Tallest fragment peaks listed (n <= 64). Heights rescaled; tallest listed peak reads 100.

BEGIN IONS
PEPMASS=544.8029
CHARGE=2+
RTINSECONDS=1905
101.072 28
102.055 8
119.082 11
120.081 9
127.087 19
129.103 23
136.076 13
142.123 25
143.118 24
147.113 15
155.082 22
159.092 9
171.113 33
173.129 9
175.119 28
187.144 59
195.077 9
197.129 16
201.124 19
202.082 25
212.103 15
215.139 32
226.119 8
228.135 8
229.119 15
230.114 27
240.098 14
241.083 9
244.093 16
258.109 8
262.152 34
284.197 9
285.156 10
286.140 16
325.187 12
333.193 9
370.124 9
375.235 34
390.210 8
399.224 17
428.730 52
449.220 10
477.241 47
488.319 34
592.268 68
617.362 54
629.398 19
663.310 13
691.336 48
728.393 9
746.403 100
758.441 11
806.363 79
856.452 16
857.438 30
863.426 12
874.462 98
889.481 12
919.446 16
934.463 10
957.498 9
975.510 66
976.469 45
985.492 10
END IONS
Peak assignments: imm. Q = 101.072 | imm. E = 102.055 | int(LS-CO) = 173.129 | y1+ = 175.119 | a2+ = 187.144 | b2-H2O+ = 197.129 | int(LS) = 201.124 | int(TQ-H2O) = 212.103 | b2+ = 215.139 | int(TQ) = 230.114 | int(QE-H2O) = 240.098 | int(QE) = 258.109 | y2+ = 262.152 | b3-H2O+ = 325.187 | y3+ = 375.235 | y7-H2O++ = 428.730 | y4+ = 488.319 | y5+ = 617.362 | y6-H2O+ = 728.393 | y6+ = 746.403 | y7-H2O+ = 856.452 | y7-NH3+ = 857.438 | y7+ = 874.462 | y8-H2O+ = 957.498 | y8+ = 975.510
Best hit: ITQEELLSR
Estimated confidence: secure, 99%
Modifications: none
Explained intensity: 51%
Backbone bonds with an ion: 8 of 8
Residues whose order the peaks leave open: none

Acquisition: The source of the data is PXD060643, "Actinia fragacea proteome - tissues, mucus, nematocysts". The biological material was derived from Actinia fragacea. Experimental condition: extract: SDT buffer protein extract, trypsin digest. Protease: trypsin. The spectra come from Q Exactive HF, and fragmentation was by HCD.